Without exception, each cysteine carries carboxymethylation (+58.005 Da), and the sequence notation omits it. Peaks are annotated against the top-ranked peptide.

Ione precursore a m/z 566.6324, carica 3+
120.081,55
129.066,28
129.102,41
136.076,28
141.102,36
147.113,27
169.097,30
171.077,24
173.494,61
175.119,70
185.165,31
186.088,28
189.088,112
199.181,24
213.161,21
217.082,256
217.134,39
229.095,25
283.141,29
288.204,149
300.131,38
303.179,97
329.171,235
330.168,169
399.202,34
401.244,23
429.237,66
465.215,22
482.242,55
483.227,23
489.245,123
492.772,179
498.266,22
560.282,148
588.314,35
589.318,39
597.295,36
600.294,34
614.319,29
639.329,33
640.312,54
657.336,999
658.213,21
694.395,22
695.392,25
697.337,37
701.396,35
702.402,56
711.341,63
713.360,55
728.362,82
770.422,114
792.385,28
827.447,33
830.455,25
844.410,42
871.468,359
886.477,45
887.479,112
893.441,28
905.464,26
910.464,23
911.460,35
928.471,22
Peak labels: y1 (175.12), y2 (303.18), y4 (489.25), y5 (560.28), y6 (657.34), y6++ (329.17), y7 (770.42), y8 (871.47), b2 (217.08), b3 (330.17), b4 (429.24), b6 (614.32), b7 (728.36), b9 (928.47), y6-H2O (639.33), y6-NH3 (640.31), b6-NH3 (597.30), b7-NH3 (711.34), b9-H2O (910.46), b9-NH3 (911.46), a2 (189.09), a4 (401.24), int AG (129.07), int PA-CO (141.10), int PA (169.10), int LV-CO (185.17), int AN (186.09), int LV (213.16), int NN (229.10), int ANN (300.13), int VANN (399.20)
Top candidate: SELVANNVTLPAGEQR
Chance of being right: 0.99
Modifications: none
Precursor mass error: +0.6 ppm
Backbone bonds with an ion: 12 of 15
Protein: Lamina-associated polypeptide 2, isoform alpha (TMPO, P42166)
Precursor neutral mass: 1696.875 Da
Residues the ladder does not order: S1-E2, A5-N6, G13-E14

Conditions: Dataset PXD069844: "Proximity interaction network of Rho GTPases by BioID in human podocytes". Sample origin: Homo sapiens. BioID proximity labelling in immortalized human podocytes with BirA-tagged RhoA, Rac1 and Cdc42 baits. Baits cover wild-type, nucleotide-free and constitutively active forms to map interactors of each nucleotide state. Experimental condition: material: immortalized podocytes, streptavidin pulldown; treatment: BioID bait Rac1; genotype: wild type. Proteins were proteolysed with trypsin. Acquisition instrument: Orbitrap Fusion.